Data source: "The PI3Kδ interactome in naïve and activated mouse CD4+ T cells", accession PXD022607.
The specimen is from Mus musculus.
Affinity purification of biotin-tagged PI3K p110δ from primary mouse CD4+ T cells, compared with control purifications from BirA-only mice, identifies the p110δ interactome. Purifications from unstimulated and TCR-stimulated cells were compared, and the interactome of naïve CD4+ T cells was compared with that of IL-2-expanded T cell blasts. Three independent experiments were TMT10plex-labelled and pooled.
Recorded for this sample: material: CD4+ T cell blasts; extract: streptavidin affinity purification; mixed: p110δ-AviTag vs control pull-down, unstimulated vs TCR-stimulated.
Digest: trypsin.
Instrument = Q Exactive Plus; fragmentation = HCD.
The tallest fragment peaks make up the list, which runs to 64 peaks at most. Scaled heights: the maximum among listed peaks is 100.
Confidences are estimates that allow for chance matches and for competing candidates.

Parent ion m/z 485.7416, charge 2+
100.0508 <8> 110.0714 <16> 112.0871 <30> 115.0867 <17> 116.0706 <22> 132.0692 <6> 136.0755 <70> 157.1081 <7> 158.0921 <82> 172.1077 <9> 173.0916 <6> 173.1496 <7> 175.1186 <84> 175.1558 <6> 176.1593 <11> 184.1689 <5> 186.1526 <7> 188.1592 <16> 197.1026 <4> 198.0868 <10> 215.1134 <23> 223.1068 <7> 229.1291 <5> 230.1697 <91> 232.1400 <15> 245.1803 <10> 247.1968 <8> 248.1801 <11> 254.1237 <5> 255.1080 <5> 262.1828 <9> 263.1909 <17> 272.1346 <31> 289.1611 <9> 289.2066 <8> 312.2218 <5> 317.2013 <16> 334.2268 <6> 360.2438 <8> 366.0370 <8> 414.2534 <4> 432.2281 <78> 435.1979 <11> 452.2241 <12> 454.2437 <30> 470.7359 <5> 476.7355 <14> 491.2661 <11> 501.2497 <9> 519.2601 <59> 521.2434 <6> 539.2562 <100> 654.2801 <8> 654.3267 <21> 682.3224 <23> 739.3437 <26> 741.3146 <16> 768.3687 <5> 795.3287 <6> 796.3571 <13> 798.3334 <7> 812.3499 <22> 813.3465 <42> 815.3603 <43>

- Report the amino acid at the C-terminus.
  That is arginine (R).

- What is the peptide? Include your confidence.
  (tmt)-SDSYGGR
Certainty: 99%
Alternatives: none

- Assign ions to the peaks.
  175.1186: y1, 232.1400: y2, 289.1611: y3, 452.2241: y4, 539.2562: y5, 654.2801: y6, 317.2013: b1, 432.2281: b2, 519.2601: b3, 682.3224: b4, 739.3437: b5, 157.1081: y1-H2O, 158.0921: y1-NH3, 215.1134: y2-NH3, 272.1346: y3-NH3, 435.1979: y4-NH3, 521.2434: y5-H2O, 501.2497: b3-H2O, 289.2066: a1, 491.2661: a3, 654.3267: a4, 476.7355: p-H2O 2+, 112.0871: Imm-R-NH3, 136.0755: Imm-Y, 230.1697: whole tag

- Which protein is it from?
  Cleavage and polyadenylation specificity factor subunit 1 (Cpsf1, Q9EPU4), residues 670 to 676.

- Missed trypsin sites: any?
  None present.